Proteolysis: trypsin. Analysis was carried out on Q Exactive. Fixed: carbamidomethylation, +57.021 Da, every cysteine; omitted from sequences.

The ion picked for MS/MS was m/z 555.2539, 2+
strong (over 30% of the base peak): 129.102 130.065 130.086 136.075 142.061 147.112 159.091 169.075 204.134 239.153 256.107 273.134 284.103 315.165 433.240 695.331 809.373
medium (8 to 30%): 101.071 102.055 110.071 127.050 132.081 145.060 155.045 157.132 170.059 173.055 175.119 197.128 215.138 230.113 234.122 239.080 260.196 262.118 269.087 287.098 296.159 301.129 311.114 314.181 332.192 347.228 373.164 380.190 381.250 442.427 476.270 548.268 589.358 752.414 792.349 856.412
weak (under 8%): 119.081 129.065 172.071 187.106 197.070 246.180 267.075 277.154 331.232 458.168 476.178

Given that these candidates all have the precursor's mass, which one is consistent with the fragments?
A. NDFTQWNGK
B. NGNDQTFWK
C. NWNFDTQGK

C, that is, NWNFDTQGK. Matched fragment ions of the b and y series: 2 for A, 2 for B and 8 for C.

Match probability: 99%
Assignments: 159.09 [imm W]; 273.13 [a2]; 147.11 [y1]; 129.10 [y1-H2O]; 204.13 [y2]; 130.09 [y1-NH3]; 284.10 [b2-NH3]; 433.24 [y4]; 809.37 [y7]; 695.33 [y6]; 315.17 [y3-NH3]; 548.27 [y5]; 301.13 [b2]; 332.19 [y3]; 262.12 [int(NF)]; 792.35 [y7-NH3]; 230.11 [int(TQ)]; 101.07 [imm Q]; 314.18 [y3-H2O]; 234.12 [int(NF-CO)]; 187.11 [y2-NH3]